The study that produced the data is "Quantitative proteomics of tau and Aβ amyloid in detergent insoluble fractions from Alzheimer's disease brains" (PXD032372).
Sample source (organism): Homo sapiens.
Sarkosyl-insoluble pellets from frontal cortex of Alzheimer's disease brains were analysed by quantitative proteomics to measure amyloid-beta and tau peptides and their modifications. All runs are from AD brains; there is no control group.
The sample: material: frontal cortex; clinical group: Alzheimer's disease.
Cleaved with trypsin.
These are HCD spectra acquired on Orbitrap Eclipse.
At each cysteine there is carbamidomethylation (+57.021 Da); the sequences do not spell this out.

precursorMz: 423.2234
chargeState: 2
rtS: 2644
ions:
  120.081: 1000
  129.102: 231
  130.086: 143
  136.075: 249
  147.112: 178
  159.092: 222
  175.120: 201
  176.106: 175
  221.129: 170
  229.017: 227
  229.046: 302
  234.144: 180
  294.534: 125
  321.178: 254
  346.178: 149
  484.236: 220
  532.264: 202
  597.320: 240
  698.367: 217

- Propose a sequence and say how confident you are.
  FTLYSSK
Reliability: very high

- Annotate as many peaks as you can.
  147.11 = y1 | 234.14 = y2 | 321.18 = y3 | 484.24 = y4 | 597.32 = y5 | 698.37 = y6 | 129.10 = y1-H2O | 130.09 = y1-NH3 | 221.13 = a2 | 120.08 = immonium F | 136.08 = immonium Y

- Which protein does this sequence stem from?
  Cyclin-dependent kinase 14 (CDK14, O94921), residues 371 to 377.

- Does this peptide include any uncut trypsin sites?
  No missed sites.